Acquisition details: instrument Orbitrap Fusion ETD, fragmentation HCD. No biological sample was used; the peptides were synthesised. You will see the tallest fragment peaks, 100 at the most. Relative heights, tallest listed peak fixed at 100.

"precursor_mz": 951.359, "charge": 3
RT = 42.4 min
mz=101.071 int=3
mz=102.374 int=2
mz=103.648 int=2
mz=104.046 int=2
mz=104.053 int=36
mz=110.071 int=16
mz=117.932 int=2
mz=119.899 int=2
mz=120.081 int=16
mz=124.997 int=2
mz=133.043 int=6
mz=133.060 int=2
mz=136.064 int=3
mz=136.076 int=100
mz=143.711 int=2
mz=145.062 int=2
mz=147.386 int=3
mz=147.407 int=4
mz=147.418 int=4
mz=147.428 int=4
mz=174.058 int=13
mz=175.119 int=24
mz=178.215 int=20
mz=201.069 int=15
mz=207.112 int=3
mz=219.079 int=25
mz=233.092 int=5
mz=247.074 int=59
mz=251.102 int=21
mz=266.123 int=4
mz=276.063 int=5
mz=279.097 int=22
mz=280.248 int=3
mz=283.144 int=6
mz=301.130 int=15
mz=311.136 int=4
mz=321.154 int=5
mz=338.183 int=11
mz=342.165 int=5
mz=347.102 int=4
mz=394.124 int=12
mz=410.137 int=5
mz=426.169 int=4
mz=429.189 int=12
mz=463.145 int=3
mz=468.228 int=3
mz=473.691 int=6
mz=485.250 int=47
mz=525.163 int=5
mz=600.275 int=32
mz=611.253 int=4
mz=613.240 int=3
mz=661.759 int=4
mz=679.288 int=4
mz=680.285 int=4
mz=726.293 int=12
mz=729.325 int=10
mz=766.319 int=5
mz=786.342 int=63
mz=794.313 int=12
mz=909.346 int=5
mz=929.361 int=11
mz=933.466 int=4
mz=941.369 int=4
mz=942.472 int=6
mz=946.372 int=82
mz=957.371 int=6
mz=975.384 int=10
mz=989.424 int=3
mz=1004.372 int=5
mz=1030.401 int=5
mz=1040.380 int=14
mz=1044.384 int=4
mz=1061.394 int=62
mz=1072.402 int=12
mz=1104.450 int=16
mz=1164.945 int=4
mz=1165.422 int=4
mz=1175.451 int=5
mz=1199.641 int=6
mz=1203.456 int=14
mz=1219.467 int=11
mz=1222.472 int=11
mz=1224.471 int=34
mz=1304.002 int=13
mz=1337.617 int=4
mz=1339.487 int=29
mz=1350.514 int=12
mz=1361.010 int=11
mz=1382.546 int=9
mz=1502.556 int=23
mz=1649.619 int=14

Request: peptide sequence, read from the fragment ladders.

The precursor has m/z 951.359 and charge 3+, which gives a neutral mass of 2851.055 Da.

The y ladder begins at 19.018 (water plus a proton) and is read from the C-terminus:
y1 175.119: +156.101 = R
y2 338.183: +163.064 = Y
y3 485.250: +147.067 = F
y4 600.275: +115.025 = D
y5 729.325: +129.050 = E
y6 786.342: +57.017 = G
y7 946.372: +160.030 = C(+57.02)
y8 1061.394: +115.022 = D
y9 1224.471: +163.077 = Y
y10 1339.487: +115.016 = D
y11 1502.556: +163.069 = Y
y12 1649.619: +147.063 = F
What remains between the final y ion and the whole peptide (MH+)? 1202.44 = a gap (residues unknown)

b series, read from the N-terminus, beginning at a proton (1.007):
b2 247.074: +246.067 = a gap consistent with D + M
b3 410.137: +163.063 = Y
b4 525.163: +115.026 = D
b(n) 1040.380: +515.217 = a gap (residues unknown)
b(n) 1203.456: +163.076 = Y
b(n) 1350.514: +147.058 = F

Result: [246.067]YD[515.217]YFYDYDC[Carbamidomethyl]GEDFYR, incomplete where a mass is shown.

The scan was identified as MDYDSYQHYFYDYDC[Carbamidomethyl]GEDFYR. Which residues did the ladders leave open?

The gap of 246.067 is MD, calculated 246.067.
The gap of 515.217 is SYQH, calculated 515.213.
The peptide's calculated mass is 2851.048 Da.

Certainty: 99%
Fragment ions: 101.071 is imm Q | 104.053 is imm M | 110.071 is imm H | 120.081 is imm F | 133.043 is imm C(cam) | 136.076 is imm Y | 175.119 is y1+ | 219.079 is a2+ | 233.092 is SY-H2O internal | 247.074 is b2+ | 251.102 is SY internal | 266.123 is QH internal | 276.063 is DC[Carbamidomethyl] internal | 279.097 is DY internal | 283.144 is YF-CO internal | 301.130 is HY internal | 311.136 is YF internal | 321.154 is y2-NH3+ | 338.183 is y2+ | 347.102 is C[Carbamidomethyl]GE internal | 394.124 is DYD internal | 410.137 is b3+ | 426.169 is FYD internal | 429.189 is YQH internal | 468.228 is y3-NH3+ | 473.691 is y7++ | 485.250 is y3+ | 525.163 is b4+ | 600.275 is y4+ | 611.253 is HYFY internal | 729.325 is y5+ | 786.342 is y6+ | 946.372 is y7+ | 975.384 is y14++ | 1030.401 is y15-H2O++ | 1040.380 is b8+ | 1044.384 is y8-NH3+ | 1061.394 is y8+ | 1175.451 is a9+ | 1203.456 is b9+ | 1224.471 is y9+ | 1339.487 is y10+ | 1350.514 is b10+ | 1361.010 is y20++ | 1502.556 is y11+ | 1649.619 is y12+